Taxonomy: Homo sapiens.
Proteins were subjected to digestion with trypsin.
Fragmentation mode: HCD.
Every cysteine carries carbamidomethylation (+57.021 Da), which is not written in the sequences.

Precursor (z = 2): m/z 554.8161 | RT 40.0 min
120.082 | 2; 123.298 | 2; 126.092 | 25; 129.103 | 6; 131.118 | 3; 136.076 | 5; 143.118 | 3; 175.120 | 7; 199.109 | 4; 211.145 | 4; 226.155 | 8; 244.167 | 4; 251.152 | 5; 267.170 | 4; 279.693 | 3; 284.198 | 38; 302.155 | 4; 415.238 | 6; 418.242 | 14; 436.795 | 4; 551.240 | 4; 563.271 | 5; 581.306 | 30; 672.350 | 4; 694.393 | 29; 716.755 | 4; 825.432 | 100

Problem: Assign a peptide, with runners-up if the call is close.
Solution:
- [+42.0106]-LKMLYAATR [98%]

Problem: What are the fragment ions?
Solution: 175.120 y1, 418.242 y4, 581.306 y5, 694.393 y6, 825.432 y7, 284.198 b2, 415.238 b3, 267.170 b2-NH3, 136.076 immonium Y

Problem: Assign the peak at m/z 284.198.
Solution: The peak at m/z 284.198 belongs to b2, i.e. the first 2 residues (LK), charge 1+.

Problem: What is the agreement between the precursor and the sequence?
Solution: Error +5.9 ppm vs. calculated m/z 554.8128.

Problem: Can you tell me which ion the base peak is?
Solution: m/z 825.432, ion y7, the last 7 residues (MLYAATR), charge 1+.

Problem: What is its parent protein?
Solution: Twinfilin-2 (TWF2, Q6IBS0), residues 97 to 105.